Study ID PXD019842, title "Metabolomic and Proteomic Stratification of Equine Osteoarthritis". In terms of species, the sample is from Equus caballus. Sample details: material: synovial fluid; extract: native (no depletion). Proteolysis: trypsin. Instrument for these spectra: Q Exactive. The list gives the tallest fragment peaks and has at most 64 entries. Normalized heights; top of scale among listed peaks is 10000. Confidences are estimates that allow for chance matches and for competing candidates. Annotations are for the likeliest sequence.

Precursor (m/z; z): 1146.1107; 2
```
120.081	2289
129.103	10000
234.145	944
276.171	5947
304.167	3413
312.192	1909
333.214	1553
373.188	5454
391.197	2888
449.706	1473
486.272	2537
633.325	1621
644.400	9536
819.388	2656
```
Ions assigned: 234.15 [y(2) +SK]; 333.21 [y(3) +V]; 644.40 [y(6) +PLT]; 304.17 [b(2) +[Carbamidomethyl]-VF]; 391.20 [b(3) +S]; 633.33 [b(5) +LE]; 819.39 [b(7) +AD]; 373.19 [b(3)-H2O]; 486.27 [b(4)-H2O]; 129.10 [a(1)]; 276.17 [a(2)]; 312.19 [PLT internal]; 120.08 [F immonium]
Sequence: [Carbamidomethyl]-VFSLEADLSGITEEVPLTVSK [toss-up]